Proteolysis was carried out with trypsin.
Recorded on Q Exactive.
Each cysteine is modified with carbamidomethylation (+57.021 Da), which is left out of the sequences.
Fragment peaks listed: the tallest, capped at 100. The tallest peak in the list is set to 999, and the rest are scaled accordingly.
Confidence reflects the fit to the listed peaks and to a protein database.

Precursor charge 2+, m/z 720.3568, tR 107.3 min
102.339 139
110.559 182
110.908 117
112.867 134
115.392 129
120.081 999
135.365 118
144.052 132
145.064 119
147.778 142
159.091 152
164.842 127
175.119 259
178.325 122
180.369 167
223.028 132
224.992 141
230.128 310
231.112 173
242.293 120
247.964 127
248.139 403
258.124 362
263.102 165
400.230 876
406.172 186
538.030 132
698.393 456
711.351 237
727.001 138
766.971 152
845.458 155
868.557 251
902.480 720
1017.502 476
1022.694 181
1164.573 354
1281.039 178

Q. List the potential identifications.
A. QFFDGFGQIPQR
Probability: 0.99
Not ruled out: n/a

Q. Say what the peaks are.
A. 120.081: immonium F; 175.119: y1; 248.139: a2; 258.124: b2-H2O; 263.102: int. FD; 400.230: y3; 406.172: b3-NH3; 698.393: y6; 711.351: precursor-H2O 2+; 845.458: y7; 902.480: y8; 1017.502: y9; 1164.573: y10

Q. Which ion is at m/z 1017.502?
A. The peak at m/z 1017.502 is assigned to y9, which represents the last 9 residues (DGFGQIPQR), charge 1+.